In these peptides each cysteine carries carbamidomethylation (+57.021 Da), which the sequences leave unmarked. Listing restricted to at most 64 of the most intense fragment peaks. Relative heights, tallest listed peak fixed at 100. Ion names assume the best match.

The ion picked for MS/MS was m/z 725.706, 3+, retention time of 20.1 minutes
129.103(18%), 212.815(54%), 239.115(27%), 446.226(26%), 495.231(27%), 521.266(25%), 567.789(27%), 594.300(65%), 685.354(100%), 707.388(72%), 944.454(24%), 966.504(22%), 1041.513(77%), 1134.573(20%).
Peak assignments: {"446.226": "y4", "685.354": "y7", "944.454": "y10", "1041.513": "y11", "521.266": "y11²⁺", "966.504": "b9", "1134.573": "b11", "567.789": "b11²⁺", "129.103": "y1-H2O"}
Proposed peptides:
  KPDEAKPEAPAPSATPAAPSDK 60%
Observed mass: 2174.096 Da

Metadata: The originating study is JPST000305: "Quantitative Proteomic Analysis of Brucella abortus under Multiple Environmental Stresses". Derived from Brucella abortus. Sample details: strain: 104-M; material: cells. The peptides result from digestion with trypsin. Recorded on Q Exactive.